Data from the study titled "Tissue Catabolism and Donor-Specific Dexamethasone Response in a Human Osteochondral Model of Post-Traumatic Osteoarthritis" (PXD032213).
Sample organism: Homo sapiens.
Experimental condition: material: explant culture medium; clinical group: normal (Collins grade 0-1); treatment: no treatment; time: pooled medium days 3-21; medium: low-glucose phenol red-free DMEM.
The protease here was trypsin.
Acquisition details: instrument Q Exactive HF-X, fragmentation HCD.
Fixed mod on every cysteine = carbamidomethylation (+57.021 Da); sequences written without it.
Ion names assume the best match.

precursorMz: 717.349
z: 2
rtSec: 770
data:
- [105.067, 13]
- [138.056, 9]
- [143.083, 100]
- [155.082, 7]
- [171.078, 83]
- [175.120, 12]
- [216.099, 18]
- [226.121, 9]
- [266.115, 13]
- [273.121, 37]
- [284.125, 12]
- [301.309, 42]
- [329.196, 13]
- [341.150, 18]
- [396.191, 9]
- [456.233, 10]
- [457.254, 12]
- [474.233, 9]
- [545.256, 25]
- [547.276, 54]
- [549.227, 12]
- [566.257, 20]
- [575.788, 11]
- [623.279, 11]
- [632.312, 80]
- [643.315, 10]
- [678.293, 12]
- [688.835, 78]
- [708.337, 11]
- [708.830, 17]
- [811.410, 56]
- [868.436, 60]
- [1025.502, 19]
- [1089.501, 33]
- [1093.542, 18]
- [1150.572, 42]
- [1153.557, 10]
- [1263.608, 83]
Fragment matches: 143.083 = a2, 155.082 = int. GP, 171.078 = b2, 175.120 = y1, 226.121 = int. PQ, 266.115 = b3-H2O, 284.125 = b3, 329.196 = y3, 341.150 = b4, 396.191 = int. P[+15.9949]GPQ, 457.254 = y4, 547.276 = y11++, 549.227 = b6-NH3, 566.257 = b6, 575.788 = y12++, 623.279 = b7, 632.312 = y13++, 643.315 = y6, 688.835 = y14++, 708.337 = parent-H2O++, 708.830 = parent-NH3++, 811.410 = y8, 868.436 = y9, 1093.542 = y11, 1150.572 = y12, 1263.608 = y13
Suggested sequence: GP[+15.9949]P[+15.9949]GPQGPAGEQGPR, 90%
Mods: oxidation on P2 and oxidation on P3 | Monoisotopic mass: 1432.6695 Da | Explained intensity: 78% | Cleavages seen: 10 of 14 | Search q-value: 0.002 | From protein: Collagen alpha-1(II) chain (COL2A1, P02458) | Location: 120-134 | Protein's organism: Homo sapiens | Order not fixed by the main ion series: P5-Q6, P8-A9, G10-E11, G13-P14